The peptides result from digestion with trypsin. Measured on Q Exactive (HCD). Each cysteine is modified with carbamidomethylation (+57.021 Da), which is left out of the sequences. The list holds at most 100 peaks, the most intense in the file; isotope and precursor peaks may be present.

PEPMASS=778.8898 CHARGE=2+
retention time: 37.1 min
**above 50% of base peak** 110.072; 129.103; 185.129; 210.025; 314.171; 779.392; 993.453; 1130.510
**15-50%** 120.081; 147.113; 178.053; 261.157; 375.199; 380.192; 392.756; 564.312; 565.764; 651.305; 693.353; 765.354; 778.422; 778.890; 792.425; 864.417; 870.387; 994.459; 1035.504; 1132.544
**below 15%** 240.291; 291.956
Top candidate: LAELHEVNEFNNK, 99%
Modified residues: none | Explained intensity: 71% | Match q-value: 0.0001 | Residues the ladder does not order: L1-A2
Labelled peaks: y1 147.113; y2 261.157; y3 375.199; y5 651.305; y6 765.354; y7 864.417; y8 993.453; y9 1130.510; y9++ 565.764; b2 185.129; b3 314.171; b5 564.312; b6 693.353; b7 792.425; b9 1035.504; y1-H2O 129.103; parent++ 778.890; internal ELH 380.192; imm(H) 110.072; imm(F) 120.081; y8 M+1 994.459